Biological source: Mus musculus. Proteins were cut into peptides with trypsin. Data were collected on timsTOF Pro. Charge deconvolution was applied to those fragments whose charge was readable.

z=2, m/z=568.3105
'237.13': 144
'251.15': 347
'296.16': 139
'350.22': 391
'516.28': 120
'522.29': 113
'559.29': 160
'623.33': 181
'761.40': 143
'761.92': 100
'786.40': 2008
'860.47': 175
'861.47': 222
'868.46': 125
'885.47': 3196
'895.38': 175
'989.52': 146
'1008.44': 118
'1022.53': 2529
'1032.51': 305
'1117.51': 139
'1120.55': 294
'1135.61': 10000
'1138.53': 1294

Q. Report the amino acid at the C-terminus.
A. Lysine, written K.

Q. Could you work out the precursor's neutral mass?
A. Take the m/z, subtract 1.00728, multiply what remains by 2, and you get 1134.606 Da.

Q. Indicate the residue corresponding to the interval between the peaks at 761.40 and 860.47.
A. The separation is 99.07, consistent with valine (V) at residue mass 99.07.

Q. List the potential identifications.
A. IHVYTFVQ[+0.9840]K, very strong

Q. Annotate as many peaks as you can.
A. y4 at 522.29; y5 at 623.33; y6 at 786.40; y7 at 885.47; y8 at 1022.53; b2 at 251.15; b3 at 350.22; b6 at 761.40; b7 at 860.47; b8 at 989.52; parent at 1135.61; internal-HV at 237.13